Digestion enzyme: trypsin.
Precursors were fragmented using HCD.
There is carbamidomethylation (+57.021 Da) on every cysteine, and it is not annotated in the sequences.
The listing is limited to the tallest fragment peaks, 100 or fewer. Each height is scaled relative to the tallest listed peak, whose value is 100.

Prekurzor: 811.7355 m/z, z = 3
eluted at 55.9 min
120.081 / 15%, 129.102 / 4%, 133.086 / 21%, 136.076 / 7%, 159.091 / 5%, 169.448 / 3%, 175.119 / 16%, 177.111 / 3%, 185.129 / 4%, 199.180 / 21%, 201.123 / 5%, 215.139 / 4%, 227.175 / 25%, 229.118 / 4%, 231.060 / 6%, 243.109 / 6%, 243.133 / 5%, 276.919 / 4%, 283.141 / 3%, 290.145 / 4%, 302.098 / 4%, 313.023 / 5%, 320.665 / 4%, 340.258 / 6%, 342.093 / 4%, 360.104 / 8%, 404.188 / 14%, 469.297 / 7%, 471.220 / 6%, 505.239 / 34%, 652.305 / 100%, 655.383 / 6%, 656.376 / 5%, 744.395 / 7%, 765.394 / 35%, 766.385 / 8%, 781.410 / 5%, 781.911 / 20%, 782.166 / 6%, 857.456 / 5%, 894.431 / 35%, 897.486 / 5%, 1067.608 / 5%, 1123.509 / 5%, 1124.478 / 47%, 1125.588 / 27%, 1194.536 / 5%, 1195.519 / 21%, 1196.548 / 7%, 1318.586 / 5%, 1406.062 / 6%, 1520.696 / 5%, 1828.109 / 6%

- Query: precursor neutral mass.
  2432.185 Da, the result of (m/z minus 1.00728) times 3.

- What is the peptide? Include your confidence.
  LLLEWNQLDLAN[+0.9840]DEIFTNDR (99%)

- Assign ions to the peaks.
  y1 at 175.12 | y2 at 290.15 | y3 at 404.19 | y4 at 505.24 | y5 at 652.31 | y6 at 765.39 | y7 at 894.43 | y9 at 1124.48 | y10 at 1195.52 | b2 at 227.18 | b3 at 340.26 | b4 at 469.30 | b5 at 655.38 | b7 at 897.49 | b9 at 1125.59 | a2 at 199.18 | internal-LA at 185.13 | internal-LD-CO at 201.12 | internal-LE-CO at 215.14 | internal-LD at 229.12 | internal-N[+0.9840]D at 231.06 | internal-NQ at 243.11 | internal-LE at 243.13 | internal-AN[+0.9840]D at 302.10 | internal-N[+0.9840]DE-H2O at 342.09 | internal-N[+0.9840]DE at 360.10 | internal-NQLD at 471.22 | immonium F at 120.08 | immonium W at 159.09

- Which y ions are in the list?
  y1, y2, y3, y4, y5, y6, y7, y9 and y10.

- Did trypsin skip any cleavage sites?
  The peptide contains none.

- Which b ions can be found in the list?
  b2, b3, b4, b5, b7 and b9.

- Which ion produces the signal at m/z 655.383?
  The annotation at m/z 655.383 is b5, which stands for the first 5 residues (LLLEW), charge 1+.